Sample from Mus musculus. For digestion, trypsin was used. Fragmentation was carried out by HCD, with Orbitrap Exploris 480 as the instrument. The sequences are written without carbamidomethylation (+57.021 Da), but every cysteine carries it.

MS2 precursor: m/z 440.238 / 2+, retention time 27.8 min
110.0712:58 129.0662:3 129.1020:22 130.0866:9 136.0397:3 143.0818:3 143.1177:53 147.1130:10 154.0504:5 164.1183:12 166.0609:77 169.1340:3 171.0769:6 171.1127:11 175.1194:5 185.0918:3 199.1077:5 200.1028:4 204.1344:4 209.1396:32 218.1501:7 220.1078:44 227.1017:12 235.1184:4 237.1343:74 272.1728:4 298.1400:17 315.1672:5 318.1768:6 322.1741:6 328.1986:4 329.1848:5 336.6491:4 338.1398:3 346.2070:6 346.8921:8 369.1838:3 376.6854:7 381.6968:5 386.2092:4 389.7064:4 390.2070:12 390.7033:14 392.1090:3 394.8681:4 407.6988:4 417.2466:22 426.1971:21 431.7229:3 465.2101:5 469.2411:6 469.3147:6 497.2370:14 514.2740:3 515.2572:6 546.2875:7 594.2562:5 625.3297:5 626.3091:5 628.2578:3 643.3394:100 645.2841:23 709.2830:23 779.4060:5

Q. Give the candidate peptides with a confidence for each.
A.
1. VHPEAQAK (0.99)

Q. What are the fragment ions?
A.
| m/z | ion |
|---|---|
| 147.1130 | y1 |
| 218.1501 | y2 |
| 346.2070 | y3 |
| 417.2466 | y4 |
| 546.2875 | y5 |
| 643.3394 | y6 |
| 322.1741 | y6 2+ |
| 390.7033 | y7 2+ |
| 237.1343 | b2 |
| 129.1020 | y1-H2O |
| 130.0866 | y1-NH3 |
| 328.1986 | y3-H2O |
| 329.1848 | y3-NH3 |
| 625.3297 | y6-H2O |
| 626.3091 | y6-NH3 |
| 381.6968 | y7-H2O 2+ |
| 209.1396 | a2 |
| 431.7229 | prec-NH3 2+ |
| 199.1077 | internal-PE-CO |
| 200.1028 | internal-AQ |
| 227.1017 | internal-PE |
| 235.1184 | internal-HP |
| 298.1400 | internal-PEA |
| 426.1971 | internal-PEAQ |
| 497.2370 | internal-PEAQA |
| 110.0712 | imm. H |
Looks chimeric with: AVDEM[Oxidation]NGK/2 at m/z 440.20, with b2 171.1127, y2 204.1344, y3 318.1768, y4 465.2101, y5 594.2562, y6 709.2830